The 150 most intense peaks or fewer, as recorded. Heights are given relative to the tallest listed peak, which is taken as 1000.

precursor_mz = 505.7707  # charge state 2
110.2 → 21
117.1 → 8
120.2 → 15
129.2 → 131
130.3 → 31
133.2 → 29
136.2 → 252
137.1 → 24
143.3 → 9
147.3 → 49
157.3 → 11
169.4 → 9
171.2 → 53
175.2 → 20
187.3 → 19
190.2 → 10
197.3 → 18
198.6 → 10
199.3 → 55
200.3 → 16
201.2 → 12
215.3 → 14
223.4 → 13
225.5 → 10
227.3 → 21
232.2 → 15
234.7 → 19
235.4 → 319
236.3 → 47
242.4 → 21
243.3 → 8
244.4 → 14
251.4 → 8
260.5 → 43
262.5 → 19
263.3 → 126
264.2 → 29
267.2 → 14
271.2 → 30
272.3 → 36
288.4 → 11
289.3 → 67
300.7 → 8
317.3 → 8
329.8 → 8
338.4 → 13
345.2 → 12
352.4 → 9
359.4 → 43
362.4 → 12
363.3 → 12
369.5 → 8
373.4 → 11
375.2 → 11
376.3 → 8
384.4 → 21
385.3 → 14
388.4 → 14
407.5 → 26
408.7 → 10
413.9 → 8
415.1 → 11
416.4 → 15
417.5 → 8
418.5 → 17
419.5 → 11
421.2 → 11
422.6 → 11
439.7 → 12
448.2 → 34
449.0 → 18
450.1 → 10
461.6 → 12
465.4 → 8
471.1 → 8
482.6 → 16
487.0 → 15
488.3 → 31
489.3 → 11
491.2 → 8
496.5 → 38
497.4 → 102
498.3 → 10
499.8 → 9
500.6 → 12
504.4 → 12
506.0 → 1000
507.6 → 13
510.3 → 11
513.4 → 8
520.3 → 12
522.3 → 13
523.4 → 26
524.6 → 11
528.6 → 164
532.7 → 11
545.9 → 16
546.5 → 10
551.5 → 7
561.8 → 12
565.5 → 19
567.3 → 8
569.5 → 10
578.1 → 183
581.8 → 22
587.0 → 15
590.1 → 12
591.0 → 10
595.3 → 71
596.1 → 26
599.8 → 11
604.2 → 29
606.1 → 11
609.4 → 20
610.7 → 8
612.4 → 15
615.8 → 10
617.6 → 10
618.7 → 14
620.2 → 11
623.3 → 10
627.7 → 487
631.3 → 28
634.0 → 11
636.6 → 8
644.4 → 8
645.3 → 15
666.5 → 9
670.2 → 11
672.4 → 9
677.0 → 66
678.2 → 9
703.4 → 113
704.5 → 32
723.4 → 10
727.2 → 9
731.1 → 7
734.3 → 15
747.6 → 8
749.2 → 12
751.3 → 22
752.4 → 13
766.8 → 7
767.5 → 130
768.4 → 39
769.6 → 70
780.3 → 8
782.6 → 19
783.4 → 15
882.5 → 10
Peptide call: KLC[Carbamidomethyl]SDFLK
ID confidence: fairly confident
Modifications: carbamidomethylation on C3
Calculated monoisotopic mass: 1009.5267 Da
Precursor mass error: +0.2 ppm
Share of listed intensity explained: 7%
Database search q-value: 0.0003
Precursor neutral mass: 1009.527 Da
Order not fixed by the main ion series: K1-L2, C3-D5
Interpreted peaks: 120.2 Imm-F; 129.2 y(1)-H2O; 147.3 y(1); 260.5 y(2); 384.4 b(3)-H2O; 407.5 y(3); 769.6 y(6)

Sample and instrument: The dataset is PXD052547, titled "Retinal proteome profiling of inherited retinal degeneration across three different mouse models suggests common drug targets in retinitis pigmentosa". The sample derives from Mus musculus. Sample details: material: retina; genotype: RhoP23H/WT heterozygous; health: retinitis pigmentosa model (autosomal dominant). Digestion: trypsin. The instrument in this experiment was Orbitrap Fusion Lumos; ions were fragmented by HCD. Fragment tolerance: 0.5 m/z.